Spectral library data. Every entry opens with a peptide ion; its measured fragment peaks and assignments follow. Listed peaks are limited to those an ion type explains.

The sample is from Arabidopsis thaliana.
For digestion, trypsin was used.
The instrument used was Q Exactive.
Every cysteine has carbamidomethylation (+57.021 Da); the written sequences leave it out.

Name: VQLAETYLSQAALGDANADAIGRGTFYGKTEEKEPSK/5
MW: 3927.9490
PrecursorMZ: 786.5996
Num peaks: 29
642.348 4 b6
766.712 7 y21³⁺
790.392 14 y22³⁺
805.410 12 b7
828.744 17 y23³⁺
847.748 100 y24³⁺
885.442 54 y25³⁺
907.466 8 y16²⁺
909.120 42 y26³⁺
918.496 7 b8
932.800 24 y27³⁺
947.470 8 y8
963.997 5 y17²⁺
975.480 3 y28³⁺
999.519 14 y18²⁺
1004.501 7 y29³⁺
1057.035 18 y19²⁺
1092.553 16 y20²⁺
1132.587 8 y10
1149.575 19 y21²⁺
1185.094 15 y22²⁺
1204.628 4 b11
1242.604 9 y23²⁺
1262.609 6 y24-NH3²⁺
1271.118 44 y24²⁺
1275.660 5 b12
1327.661 12 y25²⁺
1363.177 8 y26²⁺
1398.698 6 y27²⁺
How sure: 99%